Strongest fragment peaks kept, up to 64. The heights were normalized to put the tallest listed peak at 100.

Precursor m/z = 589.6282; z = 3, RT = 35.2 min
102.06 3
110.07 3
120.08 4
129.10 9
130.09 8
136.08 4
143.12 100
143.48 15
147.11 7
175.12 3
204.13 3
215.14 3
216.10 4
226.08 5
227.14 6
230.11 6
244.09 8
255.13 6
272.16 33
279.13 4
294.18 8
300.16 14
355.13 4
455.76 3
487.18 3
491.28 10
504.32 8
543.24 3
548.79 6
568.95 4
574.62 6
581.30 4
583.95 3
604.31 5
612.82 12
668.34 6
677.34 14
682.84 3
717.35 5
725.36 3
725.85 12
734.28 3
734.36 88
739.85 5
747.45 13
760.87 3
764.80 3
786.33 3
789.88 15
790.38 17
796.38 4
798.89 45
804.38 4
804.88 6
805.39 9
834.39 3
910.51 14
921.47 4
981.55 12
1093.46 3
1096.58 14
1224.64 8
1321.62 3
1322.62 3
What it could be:
1. (cam)-LENEQDAYSRPLFK (leaning)
Peaks accounted for:
102.06 → immonium E
120.08 → immonium F
129.10 → y1-H2O
130.09 → y1-NH3
136.08 → immonium Y
143.12 → a1
147.11 → y1
204.13 → y3++
216.10 → EN-CO internal
226.08 → EN-H2O internal
244.09 → EN internal
272.16 → a2
294.18 → y2
300.16 → b2
455.76 → y7++
487.18 → NEQD internal
491.28 → y8++
504.32 → y4
543.24 → b4
548.79 → y9++
583.95 → prec-NH3+++
604.31 → y10-NH3++
612.82 → y10++
668.34 → y11-H2O++
677.34 → y11++
725.36 → y12-H2O++
725.85 → y12-NH3++
734.36 → y12++
747.45 → y6
786.33 → b6
789.88 → y13-H2O++
790.38 → y13-H2O++ 13C
798.89 → y13++
910.51 → y7
981.55 → y8
1096.58 → y9
1224.64 → y10

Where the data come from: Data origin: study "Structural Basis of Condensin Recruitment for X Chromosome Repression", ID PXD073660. Sample source (organism): Caenorhabditis elegans. Experimental condition: treatment: BS3 cross-linking; dose: 0.5 mM BS3; extract: in-gel trypsin digest of cross-linked bands. Digested with trypsin. Instrument used: Orbitrap Ascend.